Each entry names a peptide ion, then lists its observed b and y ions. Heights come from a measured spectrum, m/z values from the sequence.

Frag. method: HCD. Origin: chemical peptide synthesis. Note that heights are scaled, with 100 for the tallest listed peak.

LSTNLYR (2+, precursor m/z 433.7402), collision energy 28
175.119 (17) "y1"
201.123 (37) "b2"
333.682 (9) "y5^2"
338.182 (13) "y2"
416.214 (5) "b4"
451.266 (14) "y3"
565.309 (29) "y4"
666.357 (100) "y5"
753.389 (74) "y6"

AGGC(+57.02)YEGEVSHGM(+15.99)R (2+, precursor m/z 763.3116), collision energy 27
175.119 (12) "y1"
186.087 (2) "b3"
322.154 (3) "y2"
346.118 (32) "b4"
379.176 (44) "y3"
509.181 (17) "b5"
516.235 (27) "y4"
590.756 (19) "y10^2"
603.267 (72) "y5"
638.224 (24) "b6"
670.772 (29) "y11^2"
699.282 (56) "y12^2"
702.335 (41) "y6"
727.793 (29) "y13^2"
831.378 (16) "y7"
888.399 (100) "y8"
923.356 (20) "b9"
1010.388 (3) "b10"
1017.442 (64) "y9"
1147.447 (17) "b11"
1180.505 (41) "y10"
1204.469 (4) "b12"

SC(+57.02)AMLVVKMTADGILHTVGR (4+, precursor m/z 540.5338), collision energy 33
175.119 (26) "y1"
228.138 (5) "y6^3"
232.140 (17) "y2"
248.070 (57) "b2"
285.161 (41) "y5^2"
319.107 (32) "b3"
331.209 (16) "y3"
341.703 (22) "y6^2"
426.756 (34) "y8^2"
432.257 (74) "y4"
466.922 (26) "y13^3"
484.270 (6) "y9^2"
499.945 (8) "y14^3"
519.788 (20) "y10^2"
532.968 (14) "y15^3"
563.232 (8) "b5"
569.315 (100) "y5"
570.312 (69) "y11^2"
570.663 (42) "y16^3"
614.343 (32) "y17^3"
635.832 (49) "y12^2"
638.022 (52) "y18^3"
682.399 (66) "y6"
691.365 (8) "y19^3"
699.880 (58) "y13^2"
749.414 (47) "y14^2"
798.948 (28) "y15^2"
852.505 (30) "y8"
855.490 (17) "y16^2"
967.532 (28) "y9"
1038.569 (20) "y10"
1139.617 (17) "y11"
1270.657 (21) "y12"

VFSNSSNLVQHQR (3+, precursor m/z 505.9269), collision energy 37
175.119 (23) "y1"
220.622 (1) "y3^2"
247.144 (19) "b2"
284.651 (1) "y4^2"
303.178 (31) "y2"
334.176 (5) "b3"
334.185 (5) "y5^2"
390.727 (5) "y6^2"
440.236 (59) "y3"
447.749 (6) "y7^2"
491.265 (6) "y8^2"
534.781 (9) "y9^2"
568.295 (100) "y4"
591.802 (5) "y10^2"
635.318 (11) "y11^2"
667.363 (84) "y5"
708.853 (3) "y12^2"
780.448 (35) "y6"
849.410 (1) "b8"
894.490 (33) "y7"
981.522 (31) "y8"
1068.554 (24) "y9"
1182.597 (3) "y10"
1269.629 (2) "y11"

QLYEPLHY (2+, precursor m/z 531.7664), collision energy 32
182.081 (100) "y1"
319.140 (93) "y2"
432.224 (32) "y3"
529.277 (71) "y4"
658.320 (18) "y5"
821.383 (47) "y6"

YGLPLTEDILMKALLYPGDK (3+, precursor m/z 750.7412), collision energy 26
147.113 (2) "y1"
221.092 (22) "b2"
334.176 (17) "b3"
416.214 (9) "y4"
431.229 (1) "b4"
502.792 (1) "y9^2"
544.313 (1) "b5"
568.313 (1) "y10^2"
579.277 (5) "y5"
645.361 (1) "b6"
681.397 (2) "y12^2"
692.361 (2) "y6"
723.389 (2) "b13^2"
738.910 (1) "y13^2"
774.403 (1) "b7"
803.431 (3) "y14^2"
805.445 (3) "y7"
853.955 (12) "y15^2"
876.483 (3) "y8"
910.497 (9) "y16^2"
959.024 (100) "y17^2"
1004.578 (2) "y9"
1015.566 (3) "y18^2"
1044.077 (7) "y19^2"
1135.618 (1) "y10"

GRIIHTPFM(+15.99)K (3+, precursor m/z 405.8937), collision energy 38
147.113 (32) "y1"
214.130 (43) "b2"
269.638 (9) "y4^2"
289.182 (29) "b5^2"
294.148 (28) "y2"
327.214 (45) "b3"
339.706 (17) "b6^2"
388.232 (6) "b7^2"
440.298 (100) "b4"
441.217 (16) "y3"
461.767 (5) "b8^2"
538.269 (14) "y4"
577.357 (34) "b5"
678.405 (7) "b6"
922.526 (3) "b8"